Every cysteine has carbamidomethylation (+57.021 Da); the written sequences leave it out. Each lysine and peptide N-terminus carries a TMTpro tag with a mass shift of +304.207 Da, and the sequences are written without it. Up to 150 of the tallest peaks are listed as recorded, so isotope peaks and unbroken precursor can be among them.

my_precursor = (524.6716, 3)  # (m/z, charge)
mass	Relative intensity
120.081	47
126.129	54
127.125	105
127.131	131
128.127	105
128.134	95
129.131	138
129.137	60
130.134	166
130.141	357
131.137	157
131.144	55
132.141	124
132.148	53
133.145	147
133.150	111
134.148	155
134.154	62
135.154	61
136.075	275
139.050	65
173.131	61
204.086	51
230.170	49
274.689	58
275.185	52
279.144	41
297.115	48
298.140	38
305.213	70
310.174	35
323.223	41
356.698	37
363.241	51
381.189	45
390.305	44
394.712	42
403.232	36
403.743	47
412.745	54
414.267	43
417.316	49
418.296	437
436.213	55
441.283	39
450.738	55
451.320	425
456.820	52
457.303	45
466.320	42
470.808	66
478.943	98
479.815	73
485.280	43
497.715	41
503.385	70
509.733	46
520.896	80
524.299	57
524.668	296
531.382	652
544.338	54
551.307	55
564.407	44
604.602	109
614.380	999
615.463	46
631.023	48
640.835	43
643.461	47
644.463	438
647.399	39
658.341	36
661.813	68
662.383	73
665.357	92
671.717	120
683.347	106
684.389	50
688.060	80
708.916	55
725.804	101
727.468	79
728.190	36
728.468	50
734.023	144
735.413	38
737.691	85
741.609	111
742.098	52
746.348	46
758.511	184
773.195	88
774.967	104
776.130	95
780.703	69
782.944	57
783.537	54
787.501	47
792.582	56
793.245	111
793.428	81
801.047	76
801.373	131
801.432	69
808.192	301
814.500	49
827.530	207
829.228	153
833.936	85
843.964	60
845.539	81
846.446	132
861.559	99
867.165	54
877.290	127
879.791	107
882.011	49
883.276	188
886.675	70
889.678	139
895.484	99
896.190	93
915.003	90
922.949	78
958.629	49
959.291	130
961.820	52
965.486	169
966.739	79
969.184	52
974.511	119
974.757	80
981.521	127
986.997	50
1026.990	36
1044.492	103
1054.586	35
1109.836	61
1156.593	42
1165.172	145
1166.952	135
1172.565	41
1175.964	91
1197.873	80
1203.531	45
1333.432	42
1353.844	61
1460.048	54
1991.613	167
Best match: LIINSLYK, probability 99%
Mods: only the fixed ones
Calculated monoisotopic mass: 1570.9944 Da
Mass error: -0.9 ppm
Share of listed intensity explained: 43%
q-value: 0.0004
Protein match: Endoplasmin (HSP90B1, P14625)
Location: 88-95
Taxon: Homo sapiens
Observed mass: 1570.993 Da
Residues whose order the peaks leave open: none
Identified fragments:
m/z 451.320: y1
m/z 614.380: y2
m/z 727.468: y3
m/z 814.500: y4
m/z 418.296: b1
m/z 531.382: b2
m/z 644.463: b3
m/z 758.511: b4
m/z 845.539: b5
m/z 958.629: b6
m/z 827.530: b5-H2O
m/z 390.305: a1
m/z 503.385: a2
m/z 524.668: parent^3+
m/z 136.075: imm Y
m/z 305.213: intact tag
m/z 126.129: reporter
m/z 127.125: reporter
m/z 127.131: reporter
m/z 128.127: reporter
m/z 128.134: reporter
m/z 129.131: reporter
m/z 129.137: reporter
m/z 130.134: reporter
m/z 130.141: reporter
m/z 131.137: reporter
m/z 131.144: reporter
m/z 132.141: reporter
m/z 132.148: reporter
m/z 133.145: reporter
m/z 133.150: reporter
m/z 134.148: reporter
m/z 134.154: reporter
m/z 135.154: reporter
m/z 728.468: y3 M+1

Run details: Sample organism: Homo sapiens. Recorded for this sample: run type: fraction series; material: spinal cord tissue; extract: high-pH reversed-phase peptide fraction; fraction: 49. Digestion of the proteins employed trypsin. Instrument and fragmentation method: Orbitrap Astral, HCD.